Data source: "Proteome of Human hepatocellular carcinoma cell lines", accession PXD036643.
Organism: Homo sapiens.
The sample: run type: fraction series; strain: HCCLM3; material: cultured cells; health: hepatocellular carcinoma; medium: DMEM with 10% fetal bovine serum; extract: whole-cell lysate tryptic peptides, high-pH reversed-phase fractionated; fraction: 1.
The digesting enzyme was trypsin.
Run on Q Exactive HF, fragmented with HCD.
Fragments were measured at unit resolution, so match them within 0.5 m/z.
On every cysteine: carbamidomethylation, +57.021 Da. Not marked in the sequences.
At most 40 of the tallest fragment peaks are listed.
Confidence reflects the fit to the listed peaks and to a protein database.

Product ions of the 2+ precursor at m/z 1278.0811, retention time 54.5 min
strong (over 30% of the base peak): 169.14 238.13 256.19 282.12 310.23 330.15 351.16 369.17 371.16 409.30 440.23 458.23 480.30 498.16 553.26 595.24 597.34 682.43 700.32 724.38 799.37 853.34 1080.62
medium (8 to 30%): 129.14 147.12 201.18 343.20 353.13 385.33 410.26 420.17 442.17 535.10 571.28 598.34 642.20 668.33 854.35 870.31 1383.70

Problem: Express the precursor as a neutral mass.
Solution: Subtract 1.00728 from the m/z and multiply the result by 2: 2554.148 Da.

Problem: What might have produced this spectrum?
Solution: DSPASLEVASSQSSENLEEDAVYK
Match confidence: very high, 99%

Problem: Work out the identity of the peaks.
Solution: 129.14 [y1-H2O+], 147.12 [y1+], 282.12 [b3-H2O+], 310.23 [y2+], 343.20 [a4+], 353.13 [b4-H2O+], 371.16 [b4+], 409.30 [y3+], 440.23 [b5-H2O+], 458.23 [b5+], 480.30 [y4+], 553.26 [b6-H2O+], 571.28 [b6+], 595.24 [y5+], 700.32 [b7+], 724.38 [y6+], 799.37 [b8+], 853.34 [y7+], 854.35 [y7+ 13C], 870.31 [b9+], 1080.62 [y9+], 1383.70 [y12+]

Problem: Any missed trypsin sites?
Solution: The peptide contains none.

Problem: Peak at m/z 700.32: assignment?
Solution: The peak at m/z 700.32 is b7+: the first 7 residues (DSPASLE), charge 1+.

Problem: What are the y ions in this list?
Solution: y1, y2, y3, y4, y5, y6, y7, y9 and y12.